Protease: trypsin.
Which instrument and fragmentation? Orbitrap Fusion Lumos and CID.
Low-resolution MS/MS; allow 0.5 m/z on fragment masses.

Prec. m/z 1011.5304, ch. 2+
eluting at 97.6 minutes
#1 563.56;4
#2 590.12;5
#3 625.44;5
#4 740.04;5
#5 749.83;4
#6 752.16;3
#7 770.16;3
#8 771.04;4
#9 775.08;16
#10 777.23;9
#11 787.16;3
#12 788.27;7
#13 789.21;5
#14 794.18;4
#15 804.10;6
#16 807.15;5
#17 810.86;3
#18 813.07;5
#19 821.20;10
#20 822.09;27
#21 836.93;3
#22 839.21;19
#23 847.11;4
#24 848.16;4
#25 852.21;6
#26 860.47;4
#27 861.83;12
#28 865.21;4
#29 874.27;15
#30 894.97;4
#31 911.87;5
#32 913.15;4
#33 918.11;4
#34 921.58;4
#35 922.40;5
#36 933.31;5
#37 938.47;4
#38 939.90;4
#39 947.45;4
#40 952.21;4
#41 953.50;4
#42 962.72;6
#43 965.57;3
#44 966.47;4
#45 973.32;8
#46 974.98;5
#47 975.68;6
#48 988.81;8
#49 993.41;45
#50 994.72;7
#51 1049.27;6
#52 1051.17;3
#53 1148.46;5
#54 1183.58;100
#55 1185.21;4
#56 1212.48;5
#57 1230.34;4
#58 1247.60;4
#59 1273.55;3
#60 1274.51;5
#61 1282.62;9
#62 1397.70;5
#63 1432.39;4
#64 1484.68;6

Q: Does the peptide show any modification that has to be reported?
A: No modification to report.

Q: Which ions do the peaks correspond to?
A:
y5	590.12
y7 +NA	775.08
y8 +V	874.27
y9 +V	973.32
y11 +PI	1183.58
y12 +V	1282.62
y13 +D	1397.70
y14 +S	1484.68
b6	740.04
b7 +V	839.21
b9 +PI	1049.27
b10 +V	1148.46
b11 +V	1247.60
b7-H2O	821.20
b7-NH3	822.09

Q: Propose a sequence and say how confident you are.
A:
1) FYLNSDVPIVVNASQEVK: 99%

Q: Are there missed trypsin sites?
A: No, none.

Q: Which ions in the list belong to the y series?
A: y5, y7, y8, y9, y11, y12, y13 and y14.